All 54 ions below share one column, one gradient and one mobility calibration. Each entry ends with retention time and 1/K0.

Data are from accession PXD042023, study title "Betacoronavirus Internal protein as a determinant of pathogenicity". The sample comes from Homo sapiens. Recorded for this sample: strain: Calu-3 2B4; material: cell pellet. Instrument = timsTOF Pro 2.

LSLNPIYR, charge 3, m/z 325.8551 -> 1/K0 0.663, RT 12.3 min
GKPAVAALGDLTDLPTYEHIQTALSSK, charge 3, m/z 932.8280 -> 1/K0 1.078, RT 45.2 min
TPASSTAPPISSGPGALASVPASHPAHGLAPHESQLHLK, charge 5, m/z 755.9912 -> 1/K0 1.043, RT 32.9 min
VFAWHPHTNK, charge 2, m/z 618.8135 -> 1/K0 0.913, RT 14.5 min
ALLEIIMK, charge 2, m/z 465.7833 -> 1/K0 0.780, RT 43.0 min
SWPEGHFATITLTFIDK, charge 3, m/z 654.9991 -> 1/K0 0.940, RT 47.5 min
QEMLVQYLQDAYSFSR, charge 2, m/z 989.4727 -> 1/K0 1.181, RT 50.7 min
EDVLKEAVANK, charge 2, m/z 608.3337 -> 1/K0 0.964, RT 27.4 min
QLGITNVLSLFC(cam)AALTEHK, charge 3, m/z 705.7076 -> 1/K0 0.961, RT 56.1 min
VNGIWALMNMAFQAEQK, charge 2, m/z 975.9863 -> 1/K0 1.135, RT 55.3 min
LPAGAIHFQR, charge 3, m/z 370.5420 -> 1/K0 0.723, RT 23.0 min
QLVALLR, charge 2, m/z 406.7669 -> 1/K0 0.780, RT 33.4 min
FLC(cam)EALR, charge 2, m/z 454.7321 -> 1/K0 0.797, RT 27.2 min
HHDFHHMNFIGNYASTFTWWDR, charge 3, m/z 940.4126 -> 1/K0 1.030, RT 43.4 min
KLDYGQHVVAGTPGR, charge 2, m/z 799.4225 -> 1/K0 1.016, RT 18.0 min
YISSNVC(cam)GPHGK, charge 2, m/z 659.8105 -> 1/K0 0.920, RT 11.9 min
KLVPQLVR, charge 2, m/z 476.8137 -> 1/K0 0.832, RT 21.8 min
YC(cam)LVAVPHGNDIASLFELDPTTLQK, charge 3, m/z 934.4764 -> 1/K0 1.025, RT 51.6 min
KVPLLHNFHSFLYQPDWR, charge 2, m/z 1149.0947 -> 1/K0 1.257, RT 40.0 min
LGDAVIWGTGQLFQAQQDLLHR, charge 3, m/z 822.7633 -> 1/K0 1.064, RT 50.4 min
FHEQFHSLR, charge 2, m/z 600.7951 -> 1/K0 0.926, RT 14.8 min
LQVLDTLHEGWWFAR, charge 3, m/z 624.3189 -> 1/K0 0.859, RT 49.1 min
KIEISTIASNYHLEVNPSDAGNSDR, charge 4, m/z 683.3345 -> 1/K0 0.946, RT 37.7 min
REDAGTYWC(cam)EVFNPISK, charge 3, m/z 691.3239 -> 1/K0 0.924, RT 50.3 min
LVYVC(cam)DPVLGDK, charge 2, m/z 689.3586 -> 1/K0 0.968, RT 38.5 min
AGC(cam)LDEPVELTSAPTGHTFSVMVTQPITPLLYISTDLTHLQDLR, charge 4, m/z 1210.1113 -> 1/K0 1.238, RT 56.9 min
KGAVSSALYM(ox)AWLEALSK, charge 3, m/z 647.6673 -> 1/K0 0.831, RT 48.4 min
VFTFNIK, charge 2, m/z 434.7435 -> 1/K0 0.787, RT 37.1 min
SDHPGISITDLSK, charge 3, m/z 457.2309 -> 1/K0 0.746, RT 28.6 min
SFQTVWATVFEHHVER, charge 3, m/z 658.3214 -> 1/K0 0.900, RT 42.7 min
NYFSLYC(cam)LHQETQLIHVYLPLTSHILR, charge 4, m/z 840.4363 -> 1/K0 1.050, RT 51.2 min
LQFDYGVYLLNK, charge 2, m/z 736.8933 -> 1/K0 1.025, RT 46.3 min
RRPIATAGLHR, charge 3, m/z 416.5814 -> 1/K0 0.743, RT 8.4 min
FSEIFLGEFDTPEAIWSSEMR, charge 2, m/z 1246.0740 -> 1/K0 1.325, RT 54.8 min
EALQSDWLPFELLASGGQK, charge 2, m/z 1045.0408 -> 1/K0 1.192, RT 54.0 min
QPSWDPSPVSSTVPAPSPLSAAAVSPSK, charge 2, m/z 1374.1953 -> 1/K0 1.370, RT 43.5 min
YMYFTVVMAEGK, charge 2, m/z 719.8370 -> 1/K0 1.013, RT 43.5 min
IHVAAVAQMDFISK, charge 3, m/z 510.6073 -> 1/K0 0.741, RT 37.4 min
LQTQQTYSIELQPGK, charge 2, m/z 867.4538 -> 1/K0 1.071, RT 32.2 min
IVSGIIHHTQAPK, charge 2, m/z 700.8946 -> 1/K0 1.016, RT 14.2 min
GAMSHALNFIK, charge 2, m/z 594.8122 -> 1/K0 0.942, RT 29.1 min
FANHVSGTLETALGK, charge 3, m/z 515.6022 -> 1/K0 0.773, RT 29.7 min
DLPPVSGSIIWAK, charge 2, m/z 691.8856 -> 1/K0 0.995, RT 44.7 min
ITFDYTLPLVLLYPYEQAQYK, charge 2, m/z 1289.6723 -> 1/K0 1.359, RT 57.7 min
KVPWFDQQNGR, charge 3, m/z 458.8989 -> 1/K0 0.745, RT 24.8 min
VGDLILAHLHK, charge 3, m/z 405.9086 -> 1/K0 0.727, RT 29.5 min
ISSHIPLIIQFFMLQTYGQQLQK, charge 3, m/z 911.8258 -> 1/K0 1.031, RT 55.8 min
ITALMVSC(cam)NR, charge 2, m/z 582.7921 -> 1/K0 0.867, RT 26.6 min
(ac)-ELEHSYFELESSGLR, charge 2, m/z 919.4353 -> 1/K0 1.127, RT 38.1 min
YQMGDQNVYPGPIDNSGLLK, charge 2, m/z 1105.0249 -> 1/K0 1.218, RT 41.7 min
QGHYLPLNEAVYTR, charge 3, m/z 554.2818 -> 1/K0 0.787, RT 30.8 min
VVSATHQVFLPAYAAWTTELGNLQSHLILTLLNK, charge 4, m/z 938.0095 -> 1/K0 0.967, RT 57.9 min
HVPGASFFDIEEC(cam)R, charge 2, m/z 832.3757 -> 1/K0 1.055, RT 37.7 min
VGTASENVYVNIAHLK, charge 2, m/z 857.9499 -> 1/K0 1.177, RT 33.9 min